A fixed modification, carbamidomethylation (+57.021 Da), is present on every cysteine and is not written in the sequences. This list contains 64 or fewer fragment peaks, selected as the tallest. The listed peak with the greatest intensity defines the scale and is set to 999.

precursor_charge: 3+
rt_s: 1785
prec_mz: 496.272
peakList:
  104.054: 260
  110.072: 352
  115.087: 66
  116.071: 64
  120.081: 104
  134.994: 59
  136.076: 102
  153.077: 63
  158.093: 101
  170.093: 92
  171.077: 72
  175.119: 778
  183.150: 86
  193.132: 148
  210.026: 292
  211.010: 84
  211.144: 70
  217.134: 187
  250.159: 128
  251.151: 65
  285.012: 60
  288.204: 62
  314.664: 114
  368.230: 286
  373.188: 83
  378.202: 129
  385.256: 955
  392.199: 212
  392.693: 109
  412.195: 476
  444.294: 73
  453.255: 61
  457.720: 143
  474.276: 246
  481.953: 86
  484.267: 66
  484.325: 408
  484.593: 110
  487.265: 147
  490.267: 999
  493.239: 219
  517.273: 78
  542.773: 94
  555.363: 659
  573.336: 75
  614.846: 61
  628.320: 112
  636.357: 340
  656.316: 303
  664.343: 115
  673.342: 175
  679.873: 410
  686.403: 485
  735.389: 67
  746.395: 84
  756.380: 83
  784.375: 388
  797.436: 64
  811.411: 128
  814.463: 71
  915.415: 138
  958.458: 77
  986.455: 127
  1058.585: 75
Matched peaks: 175.119 is y(1) | 288.204 is y(2) | 385.256 is y(3) | 193.132 is y(3) 2+ | 484.325 is y(4) | 555.363 is y(5) | 686.403 is y(6) | 814.463 is y(7) | 1058.585 is y(9) | 636.357 is y(11) 2+ | 679.873 is y(12) 2+ | 673.342 is b(6) | 158.093 is y(1)-NH3 | 368.230 is y(3)-NH3 | 797.436 is y(7)-NH3 | 412.195 is b(4)-NH3 | 656.316 is b(6)-NH3 | 784.375 is b(7)-NH3 | 392.199 is b(7)-H2O 2+ | 392.693 is b(7)-NH3 2+ | 915.415 is b(8)-NH3 | 457.720 is b(8)-H2O 2+ | 986.455 is b(9)-NH3 | 493.239 is b(9)-H2O 2+ | 542.773 is b(10)-H2O 2+ | 490.267 is precursor-H2O 3+ | 183.150 is internal PL-CO | 211.144 is internal PL | 373.188 is internal PFQ | 104.054 is immonium M | 120.081 is immonium F
Plausible peptides:
1) QSGRPFQMAVPLR: 99%
Modifications: none; Molecular formula: C65H107N21O17S; Theoretical neutral mass: 1485.7875 Da; Share of listed intensity explained: 71%; Bond coverage: 10 of 12; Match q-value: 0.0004; Protein: Putative Peptidase M (NITINOP_1162, A0A0S4KS37); Protein's organism: Candidatus Nitrospira; Measured neutral mass: 1485.794 Da

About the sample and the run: Source organism: Candidatus Nitrospira inopinata. Protein cleavage by trypsin. Precursors were fragmented using HCD; instrument: Q Exactive HF.